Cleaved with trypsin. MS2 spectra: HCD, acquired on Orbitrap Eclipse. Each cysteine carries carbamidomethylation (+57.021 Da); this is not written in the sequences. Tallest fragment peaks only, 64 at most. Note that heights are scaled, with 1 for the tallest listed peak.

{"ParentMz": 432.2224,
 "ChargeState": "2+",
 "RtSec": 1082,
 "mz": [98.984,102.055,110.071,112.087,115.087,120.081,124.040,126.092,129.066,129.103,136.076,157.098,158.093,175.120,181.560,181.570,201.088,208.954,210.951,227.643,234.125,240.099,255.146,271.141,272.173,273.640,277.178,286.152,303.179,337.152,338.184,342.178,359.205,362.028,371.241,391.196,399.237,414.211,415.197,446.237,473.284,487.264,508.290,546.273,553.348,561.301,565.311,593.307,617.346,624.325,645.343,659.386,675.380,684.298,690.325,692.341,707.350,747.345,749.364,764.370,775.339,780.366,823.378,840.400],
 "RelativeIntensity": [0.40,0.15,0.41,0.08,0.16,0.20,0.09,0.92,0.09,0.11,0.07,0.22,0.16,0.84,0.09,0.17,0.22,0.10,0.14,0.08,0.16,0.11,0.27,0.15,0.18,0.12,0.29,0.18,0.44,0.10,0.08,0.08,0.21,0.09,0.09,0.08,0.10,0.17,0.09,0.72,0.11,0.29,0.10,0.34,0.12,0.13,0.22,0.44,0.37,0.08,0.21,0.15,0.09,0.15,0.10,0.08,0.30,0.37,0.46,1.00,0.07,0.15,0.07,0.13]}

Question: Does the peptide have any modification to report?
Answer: No reportable modification.

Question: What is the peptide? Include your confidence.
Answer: VGNFSSPR
Confidence: firm
Other possibilities: none

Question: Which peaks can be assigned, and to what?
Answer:
| m/z | ion |
|---|---|
| 112.087 | imm R-NH3 |
| 120.081 | imm F |
| 129.103 | a2+ |
| 157.098 | b2+ |
| 158.093 | y1-NH3+ |
| 175.120 | y1+ |
| 255.146 | y2-NH3+ |
| 271.141 | b3+ |
| 272.173 | y2+ |
| 342.178 | y3-NH3+ |
| 359.205 | y3+ |
| 446.237 | y4+ |
| 593.307 | y5+ |
| 690.325 | y6-NH3+ |
| 707.350 | y6+ |
| 747.345 | y7-NH3+ |
| 764.370 | y7+ |

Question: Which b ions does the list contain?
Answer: b2 and b3.

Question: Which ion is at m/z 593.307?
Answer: The annotation at m/z 593.307 is y5+, which stands for the last 5 residues (FSSPR), charge 1+.

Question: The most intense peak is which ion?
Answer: The ion y7+ accounts for m/z 764.370: the last 7 residues (GNFSSPR), charge 1+.

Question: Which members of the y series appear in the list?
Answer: y1, y2, y3, y4, y5, y6 and y7.